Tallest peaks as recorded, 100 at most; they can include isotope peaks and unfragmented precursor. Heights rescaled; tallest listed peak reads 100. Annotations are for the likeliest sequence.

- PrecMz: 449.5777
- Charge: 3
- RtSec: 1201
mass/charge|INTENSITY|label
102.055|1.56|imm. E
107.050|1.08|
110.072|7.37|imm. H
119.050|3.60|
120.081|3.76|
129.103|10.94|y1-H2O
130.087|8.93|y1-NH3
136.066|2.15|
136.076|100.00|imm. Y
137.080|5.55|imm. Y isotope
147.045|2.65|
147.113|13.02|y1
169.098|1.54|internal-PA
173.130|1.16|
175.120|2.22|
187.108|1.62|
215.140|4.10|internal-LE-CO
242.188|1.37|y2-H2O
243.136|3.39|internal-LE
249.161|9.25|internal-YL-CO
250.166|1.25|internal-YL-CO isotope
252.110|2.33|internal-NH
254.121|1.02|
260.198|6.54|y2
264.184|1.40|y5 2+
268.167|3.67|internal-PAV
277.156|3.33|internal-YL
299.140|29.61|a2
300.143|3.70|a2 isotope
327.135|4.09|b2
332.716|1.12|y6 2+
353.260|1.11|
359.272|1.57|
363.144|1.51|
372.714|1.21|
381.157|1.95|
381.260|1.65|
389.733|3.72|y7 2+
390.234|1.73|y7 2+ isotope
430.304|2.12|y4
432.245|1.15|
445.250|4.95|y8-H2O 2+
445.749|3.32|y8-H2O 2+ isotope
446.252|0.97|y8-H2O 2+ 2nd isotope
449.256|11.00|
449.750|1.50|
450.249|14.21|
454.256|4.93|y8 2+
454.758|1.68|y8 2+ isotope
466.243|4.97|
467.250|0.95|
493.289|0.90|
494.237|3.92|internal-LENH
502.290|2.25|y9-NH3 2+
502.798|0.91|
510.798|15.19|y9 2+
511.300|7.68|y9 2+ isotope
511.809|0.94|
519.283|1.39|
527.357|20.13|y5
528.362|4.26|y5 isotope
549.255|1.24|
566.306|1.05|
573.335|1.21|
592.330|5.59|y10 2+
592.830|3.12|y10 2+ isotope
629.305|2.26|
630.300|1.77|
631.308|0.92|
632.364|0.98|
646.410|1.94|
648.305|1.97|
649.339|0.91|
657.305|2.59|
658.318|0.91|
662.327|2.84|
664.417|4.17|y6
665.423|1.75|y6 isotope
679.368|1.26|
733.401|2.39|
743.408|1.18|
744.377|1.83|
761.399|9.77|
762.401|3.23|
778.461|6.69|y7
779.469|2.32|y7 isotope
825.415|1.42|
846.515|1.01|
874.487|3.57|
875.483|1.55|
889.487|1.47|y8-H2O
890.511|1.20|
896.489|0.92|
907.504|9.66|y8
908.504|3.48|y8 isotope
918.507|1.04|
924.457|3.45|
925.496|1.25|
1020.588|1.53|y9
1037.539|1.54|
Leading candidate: YYLENHPAVLK
Reliability: 99%
Modifications: none | Elemental formula: C64H95N15O17 | Theoretical neutral mass: 1345.7030 Da | Mass error: +6.1 ppm | Bond coverage: 9 of 10 | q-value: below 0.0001 | Protein match: Phosphoenolpyruvate synthase (ppsA, Q6LY97) | Residues: 678-688 | Measured neutral mass: 1345.711 Da

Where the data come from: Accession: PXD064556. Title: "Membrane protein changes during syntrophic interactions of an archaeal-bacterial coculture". Species in the dataset: Nitratidesulfovibrio vulgaris str. Hildenborough and Methanococcus maripaludis S2. Experimental condition: material: whole cells; medium: CCMA medium, anaerobic, 37 °C; time: stationary phase. Proteins were proteolysed with trypsin. MS instrument: Orbitrap Exploris 480 | fragmentation: HCD.